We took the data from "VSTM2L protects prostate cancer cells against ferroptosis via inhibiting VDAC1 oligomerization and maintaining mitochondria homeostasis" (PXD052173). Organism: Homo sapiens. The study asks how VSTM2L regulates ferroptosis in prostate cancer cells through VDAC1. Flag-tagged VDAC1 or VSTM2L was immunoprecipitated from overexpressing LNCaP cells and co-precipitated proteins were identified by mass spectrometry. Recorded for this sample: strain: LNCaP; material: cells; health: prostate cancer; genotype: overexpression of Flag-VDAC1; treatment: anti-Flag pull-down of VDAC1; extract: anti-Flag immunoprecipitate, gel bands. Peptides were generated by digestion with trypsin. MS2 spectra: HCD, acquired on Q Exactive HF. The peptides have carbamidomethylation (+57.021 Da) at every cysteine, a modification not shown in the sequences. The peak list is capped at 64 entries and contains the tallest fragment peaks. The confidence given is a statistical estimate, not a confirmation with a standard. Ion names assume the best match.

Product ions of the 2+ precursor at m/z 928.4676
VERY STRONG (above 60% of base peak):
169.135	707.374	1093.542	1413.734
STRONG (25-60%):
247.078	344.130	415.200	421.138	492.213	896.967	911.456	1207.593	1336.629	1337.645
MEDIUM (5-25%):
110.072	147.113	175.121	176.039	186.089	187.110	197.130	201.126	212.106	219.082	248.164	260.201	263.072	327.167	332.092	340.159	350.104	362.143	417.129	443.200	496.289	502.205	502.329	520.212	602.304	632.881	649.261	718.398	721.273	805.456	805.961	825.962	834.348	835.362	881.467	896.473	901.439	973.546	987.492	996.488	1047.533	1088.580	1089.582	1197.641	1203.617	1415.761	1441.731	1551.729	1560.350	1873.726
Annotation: 147.113: y1+; 176.039: b1+; 219.082: a2+; 247.078: b2+; 248.164: y2+; 344.130: b3+; 443.200: b4+; 602.304: y11++; 707.374: y13++; 896.473: prec-CH4SO++; 896.967: prec-CH4SO++ isotope; 973.546: y9+; 1088.580: y10+; 1089.582: y10+ isotope; 1203.617: y11+; 1337.645: b12+; 1413.734: y13+
Leading candidate: (fo)-M(ox)APVPLDDSNRPASLTK
Confidence: 90%
Mods: formylation on the N-terminus and oxidation on M1 | Theoretical neutral mass: 1854.9146 Da | Mass error: +3.3 ppm | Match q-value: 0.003 | Protein match: Bcl-2-associated transcription factor 1 (BCLAF1, Q9NYF8) | Organism: Homo sapiens | Residues whose order the peaks leave open: P5-L6, S9-P12, A13-L15